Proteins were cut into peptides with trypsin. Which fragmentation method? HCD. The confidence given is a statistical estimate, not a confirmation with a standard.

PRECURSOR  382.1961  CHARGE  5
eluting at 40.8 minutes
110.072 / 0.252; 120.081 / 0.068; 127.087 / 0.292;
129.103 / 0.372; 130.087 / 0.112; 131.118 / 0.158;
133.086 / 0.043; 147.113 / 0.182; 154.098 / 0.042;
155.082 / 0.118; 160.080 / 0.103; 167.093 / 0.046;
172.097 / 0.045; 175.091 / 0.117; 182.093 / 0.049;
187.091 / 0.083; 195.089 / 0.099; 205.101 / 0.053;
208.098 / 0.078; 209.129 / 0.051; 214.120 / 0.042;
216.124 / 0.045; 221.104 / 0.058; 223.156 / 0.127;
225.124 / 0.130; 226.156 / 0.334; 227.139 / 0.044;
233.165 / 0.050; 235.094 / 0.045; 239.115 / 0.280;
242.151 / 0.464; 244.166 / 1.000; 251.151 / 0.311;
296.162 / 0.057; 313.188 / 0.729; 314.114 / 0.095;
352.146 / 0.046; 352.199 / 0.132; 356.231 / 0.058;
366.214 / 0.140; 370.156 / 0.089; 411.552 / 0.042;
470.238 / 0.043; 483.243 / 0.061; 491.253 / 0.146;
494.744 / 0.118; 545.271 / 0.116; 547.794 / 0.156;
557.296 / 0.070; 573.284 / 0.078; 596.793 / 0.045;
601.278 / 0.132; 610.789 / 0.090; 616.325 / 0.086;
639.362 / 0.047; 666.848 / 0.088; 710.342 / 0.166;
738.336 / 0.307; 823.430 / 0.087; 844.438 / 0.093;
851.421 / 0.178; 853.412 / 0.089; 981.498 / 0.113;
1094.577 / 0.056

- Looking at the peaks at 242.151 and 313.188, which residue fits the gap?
  Observed 71.037, residue mass 71.037, matched to alanine (A).

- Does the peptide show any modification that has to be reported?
  Negative.

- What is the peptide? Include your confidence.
  1. LQAMMTHLHMRPSEPK (confidence 99%)

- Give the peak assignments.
  y1 at 147.113, y2 at 244.166, y5 at 557.296, y7 at 844.438, y8 at 981.498, y8++ at 491.253, y9 at 1094.577, y9++ at 547.794, y10++ at 616.325, y11++ at 666.848, b2 at 242.151, b3 at 313.188, b12+++ at 483.243, y1-H2O at 129.103, y1-NH3 at 130.087, y2-H2O at 226.156, y2-NH3 at 227.139, b2-NH3 at 225.124, b3-NH3 at 296.162, int. TH-H2O at 221.104, int. HL-CO at 223.156, int. TH at 239.115, int. HL at 251.151, int. MTH-H2O at 352.146, int. THL at 352.199, int. MTH at 370.156, int. RPSE at 470.238, immonium H at 110.072

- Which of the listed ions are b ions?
  b2, b3 and b12.

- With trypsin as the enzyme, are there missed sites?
  Zero.

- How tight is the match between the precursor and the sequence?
  Against the calculated m/z of 382.1948, the error is +3.4 ppm.

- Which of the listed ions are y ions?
  y1, y2, y5, y7, y8, y9, y10 and y11.